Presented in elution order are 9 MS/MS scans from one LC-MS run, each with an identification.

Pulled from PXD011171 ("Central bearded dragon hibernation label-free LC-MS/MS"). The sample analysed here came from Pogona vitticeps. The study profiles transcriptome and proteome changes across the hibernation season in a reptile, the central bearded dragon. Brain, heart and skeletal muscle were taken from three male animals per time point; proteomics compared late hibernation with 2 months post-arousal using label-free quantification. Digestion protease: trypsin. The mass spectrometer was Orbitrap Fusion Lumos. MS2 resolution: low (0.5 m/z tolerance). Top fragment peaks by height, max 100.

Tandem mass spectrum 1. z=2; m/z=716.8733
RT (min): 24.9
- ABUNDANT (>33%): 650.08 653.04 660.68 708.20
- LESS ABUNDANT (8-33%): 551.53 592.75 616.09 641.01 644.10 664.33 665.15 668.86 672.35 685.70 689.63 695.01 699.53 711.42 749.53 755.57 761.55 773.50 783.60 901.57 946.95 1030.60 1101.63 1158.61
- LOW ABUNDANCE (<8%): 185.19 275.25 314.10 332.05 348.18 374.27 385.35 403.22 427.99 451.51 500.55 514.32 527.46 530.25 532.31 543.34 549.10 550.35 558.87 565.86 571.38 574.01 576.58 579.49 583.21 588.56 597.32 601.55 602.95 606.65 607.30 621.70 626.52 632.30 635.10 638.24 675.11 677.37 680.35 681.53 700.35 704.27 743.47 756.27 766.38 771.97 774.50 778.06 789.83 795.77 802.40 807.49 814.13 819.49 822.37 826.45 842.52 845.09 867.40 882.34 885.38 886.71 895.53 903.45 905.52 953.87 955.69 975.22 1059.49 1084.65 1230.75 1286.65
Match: TTEAEKNERVQK
Match confidence: 99%
Calculated mass: 1431.7318 Da
Mass error: +0.2 ppm
Bonds covered: 9 of 11
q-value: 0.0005
Fragment annotation: 185.19 [b2-H2O]; 275.25 [y2]; 314.10 [b3-H2O]; 374.27 [y3]; 385.35 [b4-H2O]; 403.22 [b4]; 514.32 [b5-H2O]; 532.31 [b5]; 551.53 [y9 2+]; 616.09 [y10 2+]; 644.10 [b11 2+]; 708.20 [precursor-H2O 2+]; 773.50 [y6]; 885.38 [b8-H2O]; 901.57 [y7]; 903.45 [b8]; 1030.60 [y8]; 1059.49 [b9]; 1084.65 [y9-NH3]; 1101.63 [y9]; 1158.61 [b10]; 1230.75 [y10]; 1286.65 [b11]

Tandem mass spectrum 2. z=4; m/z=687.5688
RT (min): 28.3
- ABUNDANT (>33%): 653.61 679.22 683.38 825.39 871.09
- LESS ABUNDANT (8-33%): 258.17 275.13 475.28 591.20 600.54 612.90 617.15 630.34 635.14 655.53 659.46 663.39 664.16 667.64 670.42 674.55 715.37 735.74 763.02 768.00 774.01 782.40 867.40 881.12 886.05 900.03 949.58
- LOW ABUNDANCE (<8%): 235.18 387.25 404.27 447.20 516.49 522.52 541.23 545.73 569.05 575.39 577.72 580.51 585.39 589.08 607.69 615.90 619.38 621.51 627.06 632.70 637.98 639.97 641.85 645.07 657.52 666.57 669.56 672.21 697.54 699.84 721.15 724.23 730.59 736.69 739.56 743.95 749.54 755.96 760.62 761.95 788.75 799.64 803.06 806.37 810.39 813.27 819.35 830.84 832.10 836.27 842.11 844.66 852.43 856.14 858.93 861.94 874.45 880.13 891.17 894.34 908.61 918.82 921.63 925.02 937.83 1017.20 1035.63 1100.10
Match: HHGDHSRGHQEAQSPHPHPVDQEK
Match confidence: 99%
Calculated mass: 2746.2457 Da
Mass error: +0.1 ppm
Bonds covered: 8 of 23
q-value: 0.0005
Fragment annotation: 258.17 [y2-H2O]; 275.13 [b2]; 404.27 [y3]; 447.20 [b4]; 475.28 [y8 2+]; 600.54 [b16 3+]; 683.38 [precursor-H2O 4+]; 715.37 [y6]; 735.74 [y13 2+]; 768.00 [y20 3+]; 774.01 [b14-H2O 2+]; 825.39 [y22 3+]; 852.43 [y7]; 867.40 [b8-NH3]; 871.09 [y23 3+]; 900.03 [b16 2+]; 949.58 [y8]

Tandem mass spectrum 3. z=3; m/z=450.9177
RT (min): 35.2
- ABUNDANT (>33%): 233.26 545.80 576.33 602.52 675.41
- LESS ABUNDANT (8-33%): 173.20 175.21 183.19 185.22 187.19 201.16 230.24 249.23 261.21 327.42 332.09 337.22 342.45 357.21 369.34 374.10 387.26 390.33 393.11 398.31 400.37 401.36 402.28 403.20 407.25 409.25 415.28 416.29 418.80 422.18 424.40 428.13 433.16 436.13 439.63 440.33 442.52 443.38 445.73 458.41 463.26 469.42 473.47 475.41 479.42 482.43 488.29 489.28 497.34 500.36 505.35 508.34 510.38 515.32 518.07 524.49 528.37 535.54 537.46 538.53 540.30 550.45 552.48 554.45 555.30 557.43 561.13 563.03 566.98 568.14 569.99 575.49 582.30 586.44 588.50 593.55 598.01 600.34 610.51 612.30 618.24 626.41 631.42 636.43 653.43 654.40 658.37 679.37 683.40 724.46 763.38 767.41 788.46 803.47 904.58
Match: FLADTKVADSKR
Match confidence: 99%
Calculated mass: 1349.7303 Da
Mass error: +0.7 ppm
Bonds covered: 10 of 11
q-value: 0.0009
Fragment annotation: 175.21 [y1]; 233.26 [a2]; 261.21 [b2]; 332.09 [b3]; 390.33 [y3]; 402.28 [y7 2+ or y11 3+]; 505.35 [y4]; 510.38 [y9 2+]; 545.80 [y10 2+]; 576.33 [y5]; 602.52 [y11 2+]; 675.41 [y6]; 803.47 [y7]; 904.58 [y8]

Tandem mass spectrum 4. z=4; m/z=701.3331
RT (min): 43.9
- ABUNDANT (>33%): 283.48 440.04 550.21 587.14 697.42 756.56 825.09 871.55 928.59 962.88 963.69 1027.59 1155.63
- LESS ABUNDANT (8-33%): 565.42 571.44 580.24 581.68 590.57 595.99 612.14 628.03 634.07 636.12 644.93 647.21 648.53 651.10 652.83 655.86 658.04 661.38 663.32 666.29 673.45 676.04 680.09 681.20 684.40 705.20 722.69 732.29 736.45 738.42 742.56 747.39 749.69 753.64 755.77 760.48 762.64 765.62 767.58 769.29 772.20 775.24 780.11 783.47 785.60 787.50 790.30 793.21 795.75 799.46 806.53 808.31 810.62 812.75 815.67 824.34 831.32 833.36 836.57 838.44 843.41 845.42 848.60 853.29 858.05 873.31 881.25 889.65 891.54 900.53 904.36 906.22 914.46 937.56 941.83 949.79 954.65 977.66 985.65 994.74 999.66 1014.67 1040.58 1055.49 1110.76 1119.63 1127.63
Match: LPFREVEGVQHDESGEDTPDYRAR
Match confidence: 99%
Calculated mass: 2801.3005 Da
Mass error: +1.0 ppm
Bonds covered: 9 of 23
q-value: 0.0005
Fragment annotation: 283.48 [y4 2+]; 440.04 [y7 2+]; 550.21 [y14 3+]; 565.42 [y4]; 742.56 [b6]; 755.77 [y13 2+]; 812.75 [b14 2+]; 824.34 [y14 2+]; 871.55 [b7]; 928.59 [b8]; 962.88 [b17 2+]; 1027.59 [b9]; 1119.63 [b20 2+]; 1155.63 [b10]

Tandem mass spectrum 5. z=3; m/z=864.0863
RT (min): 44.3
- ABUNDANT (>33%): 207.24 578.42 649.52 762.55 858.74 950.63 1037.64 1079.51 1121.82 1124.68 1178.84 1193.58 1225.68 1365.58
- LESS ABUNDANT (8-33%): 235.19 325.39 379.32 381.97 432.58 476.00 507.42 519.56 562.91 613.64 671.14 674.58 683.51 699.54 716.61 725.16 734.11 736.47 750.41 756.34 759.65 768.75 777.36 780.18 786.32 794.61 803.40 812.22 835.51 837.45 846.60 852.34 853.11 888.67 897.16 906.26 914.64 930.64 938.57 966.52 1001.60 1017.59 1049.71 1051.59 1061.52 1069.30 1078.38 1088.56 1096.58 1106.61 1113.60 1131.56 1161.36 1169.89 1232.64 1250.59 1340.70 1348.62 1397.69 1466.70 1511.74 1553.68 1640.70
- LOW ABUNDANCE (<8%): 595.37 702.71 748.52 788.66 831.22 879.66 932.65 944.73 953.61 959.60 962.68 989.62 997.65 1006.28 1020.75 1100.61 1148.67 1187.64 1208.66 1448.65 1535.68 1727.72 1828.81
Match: SFNSGSRETLNGDTSSSTLAAKGFR
Match confidence: 99%
Calculated mass: 2589.2419 Da
Mass error: -1.9 ppm
Bonds covered: 20 of 24
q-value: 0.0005
Fragment annotation: 207.24 [a2]; 235.19 [b2]; 325.39 [y6 2+]; 379.32 [y3]; 381.97 [y7 2+]; 476.00 [y9 2+]; 507.42 [y4]; 519.56 [y10 2+]; 562.91 [y11 2+]; 578.42 [y5]; 613.64 [y12 2+]; 649.52 [y6]; 671.14 [y13 2+ or y19 3+]; 674.58 [b13-H2O 2+]; 683.51 [b13 2+]; 699.54 [y14 2+]; 734.11 [b14 2+]; 736.47 [b7]; 756.34 [y15 2+]; 762.55 [y7]; 777.36 [b15 2+]; 786.32 [y23 3+]; 837.45 [a8]; 846.60 [y8-NH3]; 932.65 [y9-H2O]; 950.63 [y9]; 962.68 [b19-H2O 2+]; 966.52 [b9]; 1006.28 [y19 2+]; 1020.75 [y10-NH3]; 1037.64 [y10]; 1049.71 [y20 2+]; 1051.59 [a10]; 1061.52 [b10-H2O]; 1078.38 [y21 2+]; 1079.51 [b10]; 1106.61 [b22 2+ or y11-H2O]; 1121.82 [y22 2+]; 1124.68 [y11]; 1178.84 [y23 2+]; 1193.58 [b11]; 1225.68 [y12]; 1232.64 [b12-H2O]; 1250.59 [b12]; 1340.70 [y13]; 1348.62 [b13-NH3]; 1365.58 [b13]; 1397.69 [y14]; 1448.65 [b14-H2O]; 1466.70 [b14]; 1511.74 [y15]; 1535.68 [b15-H2O]; 1553.68 [b15]; 1640.70 [b16]; 1727.72 [b17]; 1828.81 [b18]

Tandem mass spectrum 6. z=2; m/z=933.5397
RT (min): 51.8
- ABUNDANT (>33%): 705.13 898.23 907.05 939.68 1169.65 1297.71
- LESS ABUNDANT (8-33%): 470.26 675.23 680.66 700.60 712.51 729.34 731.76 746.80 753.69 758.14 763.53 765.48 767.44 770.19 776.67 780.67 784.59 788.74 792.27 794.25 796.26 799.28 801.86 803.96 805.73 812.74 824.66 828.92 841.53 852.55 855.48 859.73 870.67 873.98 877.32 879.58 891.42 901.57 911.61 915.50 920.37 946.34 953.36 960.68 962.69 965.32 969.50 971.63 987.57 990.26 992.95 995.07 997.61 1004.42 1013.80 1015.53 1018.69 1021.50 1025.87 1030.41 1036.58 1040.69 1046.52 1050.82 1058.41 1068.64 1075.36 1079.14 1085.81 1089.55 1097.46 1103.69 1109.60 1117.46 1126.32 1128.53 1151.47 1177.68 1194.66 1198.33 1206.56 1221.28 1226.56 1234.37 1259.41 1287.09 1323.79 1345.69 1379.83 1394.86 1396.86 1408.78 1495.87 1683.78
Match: KIEVVKPSDLGVDLTPR
Match confidence: 99%
Calculated mass: 1865.0622 Da
Mass error: +1.4 ppm
Bonds covered: 7 of 16
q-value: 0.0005
Fragment annotation: 470.26 [b4]; 700.60 [y6]; 870.67 [y8]; 1109.60 [b10]; 1169.65 [y11]; 1297.71 [y12]; 1396.86 [y13]; 1495.87 [y14]

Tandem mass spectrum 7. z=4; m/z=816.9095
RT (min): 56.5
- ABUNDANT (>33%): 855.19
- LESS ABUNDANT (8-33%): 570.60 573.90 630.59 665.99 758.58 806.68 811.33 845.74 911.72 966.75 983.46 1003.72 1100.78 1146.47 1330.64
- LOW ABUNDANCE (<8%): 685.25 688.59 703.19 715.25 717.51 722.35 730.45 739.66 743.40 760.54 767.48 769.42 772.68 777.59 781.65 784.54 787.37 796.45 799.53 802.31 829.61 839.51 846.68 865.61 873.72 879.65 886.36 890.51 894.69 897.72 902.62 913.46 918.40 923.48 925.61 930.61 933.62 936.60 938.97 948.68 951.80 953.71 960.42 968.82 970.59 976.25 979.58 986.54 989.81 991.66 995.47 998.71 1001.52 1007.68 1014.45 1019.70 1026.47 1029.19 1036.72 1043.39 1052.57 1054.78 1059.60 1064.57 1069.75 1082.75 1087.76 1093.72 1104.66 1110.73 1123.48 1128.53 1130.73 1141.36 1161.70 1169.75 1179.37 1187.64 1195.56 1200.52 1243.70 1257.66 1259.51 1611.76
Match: SPDEGAETPVYLALLPPGAEGPHGQYVSEKR
Match confidence: 90%
Calculated mass: 3263.6099 Da
Mass error: -0.3 ppm
Bonds covered: 9 of 30
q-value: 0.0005
Fragment annotation: 570.60 [y16 3+]; 573.90 [b11 2+]; 630.59 [b12 2+]; 665.99 [b13 2+]; 787.37 [b8]; 806.68 [y15 2+]; 855.19 [y16 2+]; 911.72 [y17 2+]; 983.46 [b10]; 1003.72 [y19 2+]; 1128.53 [b11-H2O]; 1146.47 [b11]; 1257.66 [y11]; 1259.51 [b12]; 1330.64 [b13]; 1611.76 [y15]

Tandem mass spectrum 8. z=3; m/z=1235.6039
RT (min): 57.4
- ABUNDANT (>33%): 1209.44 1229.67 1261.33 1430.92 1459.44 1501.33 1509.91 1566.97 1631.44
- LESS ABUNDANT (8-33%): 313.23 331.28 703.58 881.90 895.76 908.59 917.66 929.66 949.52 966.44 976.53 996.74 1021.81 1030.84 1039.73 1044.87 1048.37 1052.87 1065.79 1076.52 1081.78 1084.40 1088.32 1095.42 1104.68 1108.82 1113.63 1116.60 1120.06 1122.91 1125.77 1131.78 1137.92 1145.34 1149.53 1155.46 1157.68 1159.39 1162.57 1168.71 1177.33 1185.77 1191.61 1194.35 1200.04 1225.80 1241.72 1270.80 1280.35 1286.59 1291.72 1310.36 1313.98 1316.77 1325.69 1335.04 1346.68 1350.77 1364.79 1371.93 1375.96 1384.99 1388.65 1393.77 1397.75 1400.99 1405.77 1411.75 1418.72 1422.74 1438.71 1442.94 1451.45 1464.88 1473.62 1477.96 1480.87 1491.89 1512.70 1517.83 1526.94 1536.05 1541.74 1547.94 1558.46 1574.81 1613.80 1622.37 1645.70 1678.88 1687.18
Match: GTTAIENTGPNKPAWASGYGPNDFQLLC(cam)LNGERR
Match confidence: 90%
Calculated mass: 3703.7801 Da
Mass error: +2.6 ppm
Bonds covered: 9 of 33
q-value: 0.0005
Fragment annotation: 313.23 [y2-H2O or b4-H2O]; 331.28 [y2 or b4]; 703.58 [y11 2+]; 1048.37 [y18 2+]; 1113.63 [y9-NH3]; 1177.33 [y20 2+]; 1229.67 [precursor-H2O 3+]; 1261.33 [y22 2+]; 1405.77 [y11]; 1430.92 [y25 2+]; 1459.44 [y26 2+]; 1509.91 [y27 2+]; 1566.97 [y28 2+]; 1622.37 [y29-H2O 2+]; 1631.44 [y29 2+]

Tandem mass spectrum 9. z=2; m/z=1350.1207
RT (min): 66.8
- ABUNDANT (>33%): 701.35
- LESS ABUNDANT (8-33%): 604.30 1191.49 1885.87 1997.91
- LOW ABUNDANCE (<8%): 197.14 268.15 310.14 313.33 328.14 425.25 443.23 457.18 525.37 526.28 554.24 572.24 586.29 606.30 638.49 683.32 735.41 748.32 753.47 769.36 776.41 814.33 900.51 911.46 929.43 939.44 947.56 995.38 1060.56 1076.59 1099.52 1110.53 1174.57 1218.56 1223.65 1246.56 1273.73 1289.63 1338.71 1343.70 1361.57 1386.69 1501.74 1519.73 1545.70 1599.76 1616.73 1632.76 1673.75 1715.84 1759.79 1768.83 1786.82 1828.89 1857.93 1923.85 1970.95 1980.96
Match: GLPVMDYYC(cam)FDPSKIVLPPDDEE
Match confidence: 99%
Calculated mass: 2698.2183 Da
Mass error: +3.2 ppm
Bonds covered: 12 of 22
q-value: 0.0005
Fragment annotation: 268.15 [b3]; 604.30 [y5]; 683.32 [y6-H2O]; 701.35 [y6]; 776.41 [b7]; 814.33 [y7]; 939.44 [b8]; 1099.52 [b9]; 1223.65 [y11-H2O]; 1246.56 [b10]; 1338.71 [y12]; 1361.57 [b11]; 1545.70 [b13]; 1673.75 [b14]; 1768.83 [b15-H2O]; 1786.82 [b15]; 1885.87 [b16]; 1970.95 [a17]; 1980.96 [b17-H2O]